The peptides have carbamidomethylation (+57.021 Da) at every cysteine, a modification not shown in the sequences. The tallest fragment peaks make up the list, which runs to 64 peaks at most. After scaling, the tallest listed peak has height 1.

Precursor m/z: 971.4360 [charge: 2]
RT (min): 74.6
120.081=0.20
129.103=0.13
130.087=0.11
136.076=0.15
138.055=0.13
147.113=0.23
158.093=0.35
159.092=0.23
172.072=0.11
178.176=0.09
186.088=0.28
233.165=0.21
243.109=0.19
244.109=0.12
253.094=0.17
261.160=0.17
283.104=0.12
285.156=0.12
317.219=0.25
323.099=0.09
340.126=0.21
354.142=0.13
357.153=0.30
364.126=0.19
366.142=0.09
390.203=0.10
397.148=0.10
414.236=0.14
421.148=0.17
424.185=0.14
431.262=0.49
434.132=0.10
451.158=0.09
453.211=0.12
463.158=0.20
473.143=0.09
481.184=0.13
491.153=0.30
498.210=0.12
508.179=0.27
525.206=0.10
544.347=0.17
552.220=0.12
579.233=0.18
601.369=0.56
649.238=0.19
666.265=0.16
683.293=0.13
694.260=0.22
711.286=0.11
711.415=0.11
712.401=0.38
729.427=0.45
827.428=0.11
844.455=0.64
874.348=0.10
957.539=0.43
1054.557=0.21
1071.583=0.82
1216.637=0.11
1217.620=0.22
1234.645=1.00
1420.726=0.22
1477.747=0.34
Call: FLELACDSQEDVDSWK - low
Precursor neutral mass: 1940.857 Da
Marked peaks: imm. W at 159.09, y1 at 147.11, a2 at 233.17, imm. F at 120.08, b2 at 261.16, y1-H2O at 129.10, y1-NH3 at 130.09, y12-H2O++ at 711.29, b3 at 390.20

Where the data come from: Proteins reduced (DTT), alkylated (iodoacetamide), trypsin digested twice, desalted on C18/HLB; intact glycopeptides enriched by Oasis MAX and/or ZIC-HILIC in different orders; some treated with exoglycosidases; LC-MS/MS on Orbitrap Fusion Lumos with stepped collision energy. Sample details: organism: Mus musculus; material: brain; treatment: hexosaminidase. Cleaved with trypsin. The measurements used Orbitrap Fusion Lumos as the mass spectrometer and HCD for fragmentation.